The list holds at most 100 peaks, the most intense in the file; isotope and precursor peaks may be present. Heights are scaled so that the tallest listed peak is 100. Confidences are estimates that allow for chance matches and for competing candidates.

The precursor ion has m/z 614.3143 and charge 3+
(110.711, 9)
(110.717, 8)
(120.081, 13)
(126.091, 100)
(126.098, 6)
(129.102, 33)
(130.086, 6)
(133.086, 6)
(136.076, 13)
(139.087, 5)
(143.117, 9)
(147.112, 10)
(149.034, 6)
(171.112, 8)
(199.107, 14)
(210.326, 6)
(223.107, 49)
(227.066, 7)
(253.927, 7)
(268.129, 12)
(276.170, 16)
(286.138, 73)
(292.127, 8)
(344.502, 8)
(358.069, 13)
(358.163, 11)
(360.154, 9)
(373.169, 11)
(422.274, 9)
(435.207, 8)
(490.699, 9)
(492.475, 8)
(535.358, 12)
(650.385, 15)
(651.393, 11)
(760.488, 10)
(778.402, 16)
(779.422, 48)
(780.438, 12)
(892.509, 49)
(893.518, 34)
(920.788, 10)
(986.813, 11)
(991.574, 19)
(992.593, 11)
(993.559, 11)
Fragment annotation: 147.11 -> y1, 422.27 -> y3, 535.36 -> y4, 650.39 -> y5, 779.42 -> y6, 892.51 -> y7, 991.57 -> y8, 778.40 -> y13++, 286.14 -> b2, 373.17 -> b3, 129.10 -> y1-H2O, 130.09 -> y1-NH3, 268.13 -> b2-H2O, 143.12 -> internal AV-CO, 171.11 -> internal AV, 276.17 -> internal FK, 292.13 -> internal YQ, 120.08 -> imm F, 136.08 -> imm Y, 651.39 -> y5 isotope, 893.52 -> y7 isotope
Candidate: (ac)-DKSYQDAVLEDIFKK [near certain]
Modified residues: acetylation on the N-terminus
Molecular formula: C83H129N19O28
Monoisotopic mass: 1839.9254 Da
Precursor error: -2.4 ppm
Protein's organism: Homo sapiens
Precursor neutral mass: 1839.921 Da
Order not fixed by the main ion series: D1-K2, Y4-A7, F13-K14

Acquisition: Sample from Homo sapiens. Enzymatic digestion was performed using trypsin. Ion dissociation was performed by HCD.